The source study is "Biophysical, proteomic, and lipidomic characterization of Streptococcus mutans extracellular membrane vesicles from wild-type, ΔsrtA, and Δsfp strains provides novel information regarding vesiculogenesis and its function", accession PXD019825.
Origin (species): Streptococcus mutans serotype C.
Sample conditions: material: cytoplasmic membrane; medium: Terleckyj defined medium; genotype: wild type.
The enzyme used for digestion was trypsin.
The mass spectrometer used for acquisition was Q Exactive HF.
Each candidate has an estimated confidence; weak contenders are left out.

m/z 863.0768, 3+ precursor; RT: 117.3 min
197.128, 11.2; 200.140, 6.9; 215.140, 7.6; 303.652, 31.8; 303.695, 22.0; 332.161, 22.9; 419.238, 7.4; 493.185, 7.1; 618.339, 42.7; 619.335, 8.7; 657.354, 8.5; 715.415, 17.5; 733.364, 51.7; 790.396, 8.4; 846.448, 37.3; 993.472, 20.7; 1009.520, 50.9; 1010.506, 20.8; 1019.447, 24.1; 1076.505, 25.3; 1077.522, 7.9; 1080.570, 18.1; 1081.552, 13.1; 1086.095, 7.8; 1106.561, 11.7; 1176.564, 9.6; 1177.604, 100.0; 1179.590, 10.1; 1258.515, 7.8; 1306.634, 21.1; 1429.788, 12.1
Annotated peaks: 618.339 (y_5); 733.364 (y_6); 846.448 (y_7); 1009.520 (y_8); 1080.570 (y_9); 1177.604 (y_10); 1306.634 (y_11); 493.185 (b_4); 790.396 (b_7); 1019.447 (b_10); 332.161 (internal PAY)
Likeliest peptide: FC(+57.02)GQLLADGGYVEPAYIDAMIQR
Match probability: 90%
Other possibilities: nothing close
Chemical formula: C115H175N29O35S2; Precursor error: -6.2 ppm; Intensity explained: 59%; Protein: Mannitol-specific phosphotransferase enzyme IIA component (mtlF, Q02420); Residues: 23-45; Neutral mass: 2586.209 Da; Stretches of unproven order: F1-Q4, L5-A7, D8-G10, Y11-V12, A19-R23